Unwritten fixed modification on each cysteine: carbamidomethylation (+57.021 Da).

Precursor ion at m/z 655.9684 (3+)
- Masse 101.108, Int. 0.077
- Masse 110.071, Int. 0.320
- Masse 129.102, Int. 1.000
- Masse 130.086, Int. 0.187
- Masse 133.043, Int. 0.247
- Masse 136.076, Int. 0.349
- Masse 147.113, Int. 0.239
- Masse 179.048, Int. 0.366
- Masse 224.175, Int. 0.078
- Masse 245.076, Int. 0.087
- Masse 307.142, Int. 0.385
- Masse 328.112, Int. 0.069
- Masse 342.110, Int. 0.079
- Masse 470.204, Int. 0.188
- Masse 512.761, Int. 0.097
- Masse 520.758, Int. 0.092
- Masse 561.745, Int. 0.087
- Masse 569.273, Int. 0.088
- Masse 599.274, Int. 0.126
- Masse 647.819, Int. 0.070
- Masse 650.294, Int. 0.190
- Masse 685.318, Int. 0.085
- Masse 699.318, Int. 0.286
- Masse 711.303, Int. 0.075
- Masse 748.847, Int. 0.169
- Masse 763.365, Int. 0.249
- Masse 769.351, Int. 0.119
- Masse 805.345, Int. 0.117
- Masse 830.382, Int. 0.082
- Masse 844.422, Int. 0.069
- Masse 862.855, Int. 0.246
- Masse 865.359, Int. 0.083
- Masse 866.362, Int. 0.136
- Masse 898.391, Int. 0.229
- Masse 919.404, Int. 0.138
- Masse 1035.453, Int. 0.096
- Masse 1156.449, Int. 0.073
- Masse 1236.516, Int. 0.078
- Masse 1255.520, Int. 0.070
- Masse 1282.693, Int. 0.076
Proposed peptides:
1. KLDSTNANSHEGE[+14.0157]VYCK: highly likely
Mods: methylation on E13; Calculated monoisotopic mass: 1964.8898 Da; Protein: Cysteine and glycine-rich protein 1-like (LOC116306377, A0A6P8IYN5); Residues: 182-198; Precursor neutral mass: 1964.883 Da; Order taken from the database: S4-T5, N6-A7, G12-E13
Matched peaks: 129.10 [y1-H2O], 307.14 [y2], 136.08 [immonium Y], 110.07 [immonium H], 699.32 [b13 2+], 133.04 [immonium C(cam)], 862.86 [y15 2+], 147.11 [y1], 898.39 [y7], 650.29 [precursor-NH3 3+], 470.20 [y3], 130.09 [y1-NH3], 748.85 [b14 2+], 919.40 [y16 2+], 599.27 [b11 2+], 769.35 [y6], 805.35 [y14 2+], 1035.45 [y8], 569.27 [y4], 561.75 [y9 2+], 830.38 [b15 2+], 1236.52 [y10], 224.18 [b2-H2O], 101.11 [a1], 711.30 [y12 2+], 844.42 [b8]

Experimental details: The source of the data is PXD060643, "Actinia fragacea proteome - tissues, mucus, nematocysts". The sample was prepared from Actinia fragacea. Sample details: extract: SDT buffer protein extract, trypsin digest. The protease used was trypsin. MS/MS acquired on Q Exactive HF.